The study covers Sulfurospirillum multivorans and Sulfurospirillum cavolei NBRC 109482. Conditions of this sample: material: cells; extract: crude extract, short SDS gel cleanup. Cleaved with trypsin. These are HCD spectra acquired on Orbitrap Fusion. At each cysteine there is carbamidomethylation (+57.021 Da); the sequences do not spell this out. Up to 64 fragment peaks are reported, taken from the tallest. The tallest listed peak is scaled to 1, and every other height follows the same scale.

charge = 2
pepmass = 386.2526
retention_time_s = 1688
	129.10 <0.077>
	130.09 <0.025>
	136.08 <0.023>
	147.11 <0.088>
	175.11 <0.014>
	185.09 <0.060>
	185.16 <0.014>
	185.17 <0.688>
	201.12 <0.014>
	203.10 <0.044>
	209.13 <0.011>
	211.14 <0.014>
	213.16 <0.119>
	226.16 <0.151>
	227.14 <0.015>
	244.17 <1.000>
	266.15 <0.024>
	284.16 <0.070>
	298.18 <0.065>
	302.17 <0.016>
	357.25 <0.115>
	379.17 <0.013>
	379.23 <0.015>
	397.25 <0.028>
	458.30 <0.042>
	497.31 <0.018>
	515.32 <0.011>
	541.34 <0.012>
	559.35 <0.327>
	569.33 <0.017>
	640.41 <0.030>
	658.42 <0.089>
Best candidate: LVTTLPK
Reliability: 0.99
Molecular formula: C36H66N8O10; Calculated mass: 770.4902 Da; Precursor error: +0.6 ppm; Backbone bonds with an ion: 6 of 6; Protein: Oxidoreductase, YkgE/YkgF-like (SMUL_1318, A0AA86ALB8); Observed mass: 770.491 Da; Residues the ladder does not order: none
Ion assignments: 129.10 is y1-H2O, 130.09 is y1-NH3, 147.11 is y1, 175.11 is internal TT-CO, 185.09 is internal TT-H2O, 185.17 is a2, 201.12 is internal VT, 203.10 is internal TT, 211.14 is internal LP, 213.16 is b2, 226.16 is y2-H2O, 227.14 is y2-NH3, 244.17 is y2, 284.16 is internal VTT-H2O, 302.17 is internal VTT, 357.25 is y3, 397.25 is b4-H2O, 458.30 is y4, 541.34 is y5-H2O, 559.35 is y5, 640.41 is y6-H2O, 658.42 is y6